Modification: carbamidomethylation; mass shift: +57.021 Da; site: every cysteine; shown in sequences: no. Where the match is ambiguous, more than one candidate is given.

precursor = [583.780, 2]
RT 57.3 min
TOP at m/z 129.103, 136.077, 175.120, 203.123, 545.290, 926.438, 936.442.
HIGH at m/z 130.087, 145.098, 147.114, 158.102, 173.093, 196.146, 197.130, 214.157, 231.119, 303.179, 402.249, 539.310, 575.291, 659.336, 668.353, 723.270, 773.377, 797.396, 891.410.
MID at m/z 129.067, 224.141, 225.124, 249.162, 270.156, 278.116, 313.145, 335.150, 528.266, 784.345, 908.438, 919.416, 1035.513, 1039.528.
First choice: MVYNNPICR (prob. 99%)
Modified residues: only the fixed ones | Chemical formula: C49H79N15O14S2 | Explained intensity: 44% | Bond coverage: 7 of 8 | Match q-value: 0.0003 | Source protein: phenylalanine--tRNA ligase (FRSA, E0D4V6) | Measured neutral mass: 1165.545 Da
Explained peaks: 136.077 Imm-Y, 203.123 a(2)+, 936.442 y(7)+, 175.120 y(1)+, 545.290 y(4)+, 773.377 y(6)+, 231.119 b(2)+, 659.336 y(5)+, 278.116 internal YN, 919.416 y(7)-NH3+, 1035.513 y(8)+, 528.266 y(4)-NH3+, 335.150 y(2)+

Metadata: The biological material was derived from Bombyx mori. The digest was prepared with trypsin. The peptide ions were fragmented by HCD; the mass spectrometer was Orbitrap Exploris 480.